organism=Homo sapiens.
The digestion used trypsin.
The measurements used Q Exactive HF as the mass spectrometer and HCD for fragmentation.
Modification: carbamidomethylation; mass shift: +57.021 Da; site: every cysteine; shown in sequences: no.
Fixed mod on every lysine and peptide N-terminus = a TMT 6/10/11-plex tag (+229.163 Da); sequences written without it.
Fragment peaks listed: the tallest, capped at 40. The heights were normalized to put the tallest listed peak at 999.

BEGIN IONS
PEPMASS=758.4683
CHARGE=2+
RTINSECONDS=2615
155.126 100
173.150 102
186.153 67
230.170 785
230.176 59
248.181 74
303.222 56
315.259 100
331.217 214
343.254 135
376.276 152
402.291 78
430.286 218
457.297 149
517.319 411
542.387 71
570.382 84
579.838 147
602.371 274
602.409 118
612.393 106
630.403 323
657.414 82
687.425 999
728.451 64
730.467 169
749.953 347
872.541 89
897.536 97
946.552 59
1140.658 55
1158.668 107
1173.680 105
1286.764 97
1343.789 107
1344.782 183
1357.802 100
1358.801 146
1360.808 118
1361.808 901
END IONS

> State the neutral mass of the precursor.
Neutral mass: 1514.922 Da; formula: (m/z − 1.00728) × 2.

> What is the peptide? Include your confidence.
LNLSTRPEK (prob. 0.99)

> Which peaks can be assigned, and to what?
ion	m/z
whole tag	230.170
a1	315.259
b1	343.254
y1	376.276
b2	457.297
a3	542.387
b3	570.382
y3	602.371
b4	657.414
precursor-NH3++	749.953
b6-NH3	897.536
y6	946.552
b8	1140.658
y8	1173.680